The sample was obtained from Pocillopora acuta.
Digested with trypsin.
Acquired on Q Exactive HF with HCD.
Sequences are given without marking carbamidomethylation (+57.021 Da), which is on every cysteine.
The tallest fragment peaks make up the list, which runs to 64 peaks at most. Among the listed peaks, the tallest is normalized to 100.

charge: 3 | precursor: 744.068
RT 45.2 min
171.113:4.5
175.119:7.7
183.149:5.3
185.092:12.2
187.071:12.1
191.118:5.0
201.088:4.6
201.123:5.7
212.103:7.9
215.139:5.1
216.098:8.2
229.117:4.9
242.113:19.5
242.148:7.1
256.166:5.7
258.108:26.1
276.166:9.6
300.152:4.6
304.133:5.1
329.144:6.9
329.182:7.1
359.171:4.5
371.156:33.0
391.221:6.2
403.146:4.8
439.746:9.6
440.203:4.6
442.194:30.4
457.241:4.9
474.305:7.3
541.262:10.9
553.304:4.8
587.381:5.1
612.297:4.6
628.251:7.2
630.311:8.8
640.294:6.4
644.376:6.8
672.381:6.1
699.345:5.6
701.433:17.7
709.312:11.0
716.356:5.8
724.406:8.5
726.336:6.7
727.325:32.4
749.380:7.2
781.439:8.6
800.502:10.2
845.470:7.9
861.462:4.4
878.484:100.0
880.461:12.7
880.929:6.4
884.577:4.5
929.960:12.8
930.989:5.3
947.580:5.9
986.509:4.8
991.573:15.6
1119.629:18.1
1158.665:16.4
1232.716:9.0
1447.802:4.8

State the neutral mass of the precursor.
By the relation M = (m/z − 1.00728) × 3, M is 2229.182 Da.

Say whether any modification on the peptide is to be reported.
Yes. Mods: acetylation on the N-terminus.

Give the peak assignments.
175.119 -> y1 +R, 644.376 -> y5, 781.439 -> y6 +H, 391.221 -> y6++, 878.484 -> y7 +P, 439.746 -> y7++, 991.573 -> y8 +I, 1119.629 -> y9 +Q, 1232.716 -> y10 +L, 1447.802 -> y12 +SQ, 724.406 -> y12++, 845.470 -> y14++ +EL, 185.092 -> b2 +[+42.0106]-AA, 242.113 -> b3 +G, 371.156 -> b4 +E, 442.194 -> b5 +A, 541.262 -> b6 +V, 861.462 -> y7-NH3, 672.381 -> y11-NH3++, 171.113 -> AV internal, 187.071 -> GE internal, 201.088 -> EA internal, 201.123 -> LS internal, 216.098 -> SQ internal, 229.117 -> VE internal, 242.148 -> QL internal, 258.108 -> AGE internal, 329.144 -> AGEA internal, 329.182 -> LSQ internal, 457.241 -> SQLQ internal

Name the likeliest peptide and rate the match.
- [+42.0106]-AAGEAVELSQLQIPHLENLR (99%)